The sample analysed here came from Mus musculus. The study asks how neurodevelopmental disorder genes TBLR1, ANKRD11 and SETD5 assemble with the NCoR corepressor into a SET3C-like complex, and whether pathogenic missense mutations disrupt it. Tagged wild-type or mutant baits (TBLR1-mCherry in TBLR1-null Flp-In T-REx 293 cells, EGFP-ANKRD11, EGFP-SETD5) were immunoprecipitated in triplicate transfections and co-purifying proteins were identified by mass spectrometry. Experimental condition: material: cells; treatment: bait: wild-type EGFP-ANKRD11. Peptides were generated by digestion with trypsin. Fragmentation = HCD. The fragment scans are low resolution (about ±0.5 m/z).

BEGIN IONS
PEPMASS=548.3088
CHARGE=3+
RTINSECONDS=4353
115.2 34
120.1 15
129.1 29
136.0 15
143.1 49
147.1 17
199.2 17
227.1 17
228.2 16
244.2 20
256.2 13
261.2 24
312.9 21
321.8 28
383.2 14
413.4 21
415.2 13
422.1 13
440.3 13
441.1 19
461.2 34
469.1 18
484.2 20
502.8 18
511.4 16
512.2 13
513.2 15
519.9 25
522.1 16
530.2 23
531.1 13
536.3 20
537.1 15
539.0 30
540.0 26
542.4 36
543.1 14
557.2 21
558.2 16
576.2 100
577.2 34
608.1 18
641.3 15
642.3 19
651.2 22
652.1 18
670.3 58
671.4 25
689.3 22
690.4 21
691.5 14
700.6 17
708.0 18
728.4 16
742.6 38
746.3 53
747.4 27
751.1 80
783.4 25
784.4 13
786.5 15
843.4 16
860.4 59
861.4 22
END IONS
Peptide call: AATGK[Carbamidomethyl]AILNGIDSINK, 70%
Peak annotations:
147.1: y1
261.2: y2
461.2: y4
576.2: y5
689.3: y6
746.3: y7
860.4: y8
700.6: y13(2+)
751.1: y14(2+)
786.5: y15(2+)
143.1: b2
557.2: b6
670.3: b7
783.4: b8
728.4: y7-H2O
843.4: y8-NH3
115.2: a2
542.4: p-H2O(3+)
577.2: y5 13C
671.4: b7 13C
747.4: y7 13C
784.4: b8 13C
861.4: y8 13C